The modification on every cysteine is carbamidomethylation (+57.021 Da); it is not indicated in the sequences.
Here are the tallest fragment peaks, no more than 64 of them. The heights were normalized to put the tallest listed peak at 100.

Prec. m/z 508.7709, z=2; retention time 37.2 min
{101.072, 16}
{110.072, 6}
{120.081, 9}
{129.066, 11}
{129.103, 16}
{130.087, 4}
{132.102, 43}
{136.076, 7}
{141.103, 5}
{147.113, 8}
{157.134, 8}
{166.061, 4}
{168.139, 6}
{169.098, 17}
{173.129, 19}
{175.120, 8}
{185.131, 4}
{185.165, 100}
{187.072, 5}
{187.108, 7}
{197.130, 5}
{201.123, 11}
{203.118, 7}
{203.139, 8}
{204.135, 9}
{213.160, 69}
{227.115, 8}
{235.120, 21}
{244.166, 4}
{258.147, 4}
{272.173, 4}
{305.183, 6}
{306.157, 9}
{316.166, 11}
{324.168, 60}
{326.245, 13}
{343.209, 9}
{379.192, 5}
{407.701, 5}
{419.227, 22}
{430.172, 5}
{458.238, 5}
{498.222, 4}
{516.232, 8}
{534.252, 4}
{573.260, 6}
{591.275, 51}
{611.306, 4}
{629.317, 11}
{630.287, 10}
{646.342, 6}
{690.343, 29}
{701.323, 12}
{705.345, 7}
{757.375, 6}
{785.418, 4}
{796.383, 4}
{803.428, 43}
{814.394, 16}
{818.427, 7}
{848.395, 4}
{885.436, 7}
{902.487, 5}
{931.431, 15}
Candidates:
1. KEEELQGAL	secure, 99%
Modified residues: none | Elemental formula: C43H73N11O17 | Calculated monoisotopic mass: 1015.5186 Da | Precursor mass error: +8.5 ppm | Share of listed intensity explained: 18% | Cleavages seen: 6 of 8 | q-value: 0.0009 | Taxon: Homo sapiens | Residues the ladder does not order: K1-E2
Fragment matches: 101.072 Imm-Q | 132.102 y1 | 185.131 y2-H2O | 203.139 y2 | 258.147 b2 | 306.157 b5-H2O++ | 379.192 b6++ | 407.701 b7++ | 498.222 b4-H2O | 516.232 b4 | 611.306 b5-H2O | 629.317 b5 | 757.375 b6 | 796.383 b7-H2O | 814.394 b7 | 885.436 b8

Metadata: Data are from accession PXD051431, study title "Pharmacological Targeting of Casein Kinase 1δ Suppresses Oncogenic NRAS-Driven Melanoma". The sample originates from Homo sapiens. Recorded for this sample: strain: SK-MEL-103; material: cells; treatment: bait: FLAG-S-NRAS Q61R; extract: tandem affinity purification (anti-FLAG then S-protein). Digestion of the proteins employed trypsin. The spectra come from Q Exactive, and fragmentation was by HCD.